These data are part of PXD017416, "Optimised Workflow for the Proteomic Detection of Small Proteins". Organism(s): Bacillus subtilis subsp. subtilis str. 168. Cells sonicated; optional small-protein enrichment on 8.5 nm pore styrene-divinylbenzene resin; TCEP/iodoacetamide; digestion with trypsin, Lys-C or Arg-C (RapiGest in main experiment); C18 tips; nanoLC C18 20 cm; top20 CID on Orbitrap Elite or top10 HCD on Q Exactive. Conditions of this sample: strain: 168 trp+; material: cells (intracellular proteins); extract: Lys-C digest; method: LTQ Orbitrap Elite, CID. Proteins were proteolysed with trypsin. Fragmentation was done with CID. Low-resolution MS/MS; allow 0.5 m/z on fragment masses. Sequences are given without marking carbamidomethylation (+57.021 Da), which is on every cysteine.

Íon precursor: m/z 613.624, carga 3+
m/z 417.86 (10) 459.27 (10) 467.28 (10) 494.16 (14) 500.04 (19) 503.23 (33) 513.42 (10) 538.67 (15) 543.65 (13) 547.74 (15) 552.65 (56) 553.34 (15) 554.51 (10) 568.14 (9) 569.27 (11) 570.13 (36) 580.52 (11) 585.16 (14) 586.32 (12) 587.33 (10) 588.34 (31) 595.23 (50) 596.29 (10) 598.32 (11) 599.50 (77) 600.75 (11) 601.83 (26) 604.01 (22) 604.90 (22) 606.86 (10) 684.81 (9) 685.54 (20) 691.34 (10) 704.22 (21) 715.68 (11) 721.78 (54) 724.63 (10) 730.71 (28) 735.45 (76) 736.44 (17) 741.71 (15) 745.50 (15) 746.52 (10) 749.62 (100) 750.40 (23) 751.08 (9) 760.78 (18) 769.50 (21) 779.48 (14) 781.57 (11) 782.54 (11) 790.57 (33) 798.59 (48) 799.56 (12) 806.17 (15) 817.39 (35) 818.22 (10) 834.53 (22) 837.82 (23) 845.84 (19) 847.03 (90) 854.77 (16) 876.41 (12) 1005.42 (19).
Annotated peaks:
459.27 y4
503.23 b9 2+
547.74 y9 2+
552.65 b10 2+
588.34 y5
735.45 y6
736.44 y6 isotope
790.57 b14 2+
834.53 y7
847.03 b15 2+
876.41 b8
1005.42 b9
Call: ERTGN(deam)DAMEVFEQALK (80%) or ER(cit)TGNDAMEVFEQALK (5%)
Protein match: Small ribosomal subunit protein uS7 (rpsG, P21469)
Residues: 52-67
Organism: Bacillus subtilis
Measured neutral mass: 1837.850 Da